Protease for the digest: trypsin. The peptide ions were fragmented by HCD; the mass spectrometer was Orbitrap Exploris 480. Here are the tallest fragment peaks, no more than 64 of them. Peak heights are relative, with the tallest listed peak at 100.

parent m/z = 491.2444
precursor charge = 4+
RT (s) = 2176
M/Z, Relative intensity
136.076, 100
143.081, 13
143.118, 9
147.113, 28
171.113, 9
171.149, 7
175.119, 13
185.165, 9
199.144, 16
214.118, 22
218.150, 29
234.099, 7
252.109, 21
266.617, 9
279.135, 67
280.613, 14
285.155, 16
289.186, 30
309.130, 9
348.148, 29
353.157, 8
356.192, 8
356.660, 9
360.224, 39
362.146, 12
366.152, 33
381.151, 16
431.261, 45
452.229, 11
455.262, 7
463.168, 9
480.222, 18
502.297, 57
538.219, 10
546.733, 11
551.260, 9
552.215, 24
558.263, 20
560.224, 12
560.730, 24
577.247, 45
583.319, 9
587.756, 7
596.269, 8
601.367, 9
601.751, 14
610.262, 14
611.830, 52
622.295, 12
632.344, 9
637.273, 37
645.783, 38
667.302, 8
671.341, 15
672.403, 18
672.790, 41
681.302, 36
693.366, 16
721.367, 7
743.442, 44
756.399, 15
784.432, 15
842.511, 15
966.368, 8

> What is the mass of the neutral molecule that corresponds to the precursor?
M = (m/z − 1.00728) × 4 = 1960.948 Da.

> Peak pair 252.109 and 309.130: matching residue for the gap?
The gap equals 57.021 and corresponds to glycine (G), which has a residue mass of 57.021.

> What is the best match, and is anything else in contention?
1) GGHGGPNYGADHVAAVAAAAAK (99%)

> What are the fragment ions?
147.113 y1
218.150 y2
289.186 y3
360.224 y4
431.261 y5
502.297 y6
601.367 y7
672.403 y8
743.442 y9
842.511 y10
583.319 y13++
611.830 y14++
693.366 y15++
252.109 b3
309.130 b4
366.152 b5
577.247 b7
560.730 b12++
610.262 b13++
645.783 b14++
681.302 b15++
234.099 b3-H2O
560.224 b7-NH3
280.613 b7-NH3++
362.146 b8-NH3++
966.368 b11-NH3
552.215 b12-NH3++
601.751 b13-NH3++
637.273 b14-NH3++
672.790 b15-NH3++
143.081 internal AA
143.118 internal VA-CO
171.113 internal VA
214.118 internal AAA
285.155 internal AAAA
381.151 internal GADH
136.076 immonium Y

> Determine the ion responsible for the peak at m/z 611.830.
m/z 611.830 represents y14++, namely the last 14 residues (GADHVAAVAAAAAK), charge 2+.

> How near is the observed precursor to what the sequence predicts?
m/z calculated: 491.2449. Resulting error: -1.0 ppm.

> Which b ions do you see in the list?
b3, b4, b5, b7, b12, b13, b14 and b15.